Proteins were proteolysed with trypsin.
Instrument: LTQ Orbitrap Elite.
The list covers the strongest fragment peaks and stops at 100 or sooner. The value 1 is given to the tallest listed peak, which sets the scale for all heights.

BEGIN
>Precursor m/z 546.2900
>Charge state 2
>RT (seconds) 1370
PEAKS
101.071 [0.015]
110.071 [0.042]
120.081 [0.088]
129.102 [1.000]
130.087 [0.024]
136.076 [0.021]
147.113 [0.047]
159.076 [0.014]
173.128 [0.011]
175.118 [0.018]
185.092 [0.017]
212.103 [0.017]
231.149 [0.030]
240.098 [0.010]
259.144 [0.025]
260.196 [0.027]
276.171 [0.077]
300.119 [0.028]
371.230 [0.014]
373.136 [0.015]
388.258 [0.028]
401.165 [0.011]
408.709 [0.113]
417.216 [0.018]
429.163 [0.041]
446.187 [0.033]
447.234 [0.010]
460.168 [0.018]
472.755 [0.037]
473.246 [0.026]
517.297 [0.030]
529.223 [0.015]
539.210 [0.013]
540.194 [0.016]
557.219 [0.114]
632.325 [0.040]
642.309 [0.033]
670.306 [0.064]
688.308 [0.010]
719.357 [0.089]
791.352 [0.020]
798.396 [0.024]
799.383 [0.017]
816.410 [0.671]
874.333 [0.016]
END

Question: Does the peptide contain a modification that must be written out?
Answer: None.

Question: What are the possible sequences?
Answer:
  FKPSDEQLK 0.99

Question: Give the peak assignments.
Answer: 147.113 is y1 | 260.196 is y2 | 388.258 is y3 | 517.297 is y4 | 632.325 is y5 | 719.357 is y6 | 816.410 is y7 | 408.709 is y7^2 | 472.755 is y8^2 | 276.171 is b2 | 129.102 is y1-H2O | 130.087 is y1-NH3 | 371.230 is y3-NH3 | 798.396 is y7-H2O | 799.383 is y7-NH3 | 259.144 is b2-NH3 | 185.092 is internal-PS | 300.119 is internal-PSD | 373.136 is internal-DEQ | 429.163 is internal-PSDE | 460.168 is internal-SDEQ | 557.219 is internal-PSDEQ | 670.306 is internal-PSDEQL | 101.071 is immonium Q | 120.081 is immonium F

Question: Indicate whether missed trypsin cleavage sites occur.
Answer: None were missed.

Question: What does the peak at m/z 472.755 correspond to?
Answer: For m/z 472.755, the assignment is y8^2: the last 8 residues (KPSDEQLK), charge 2+.

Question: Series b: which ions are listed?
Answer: b2.

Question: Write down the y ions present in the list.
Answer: y1, y2, y3, y4, y5, y6, y7 and y8.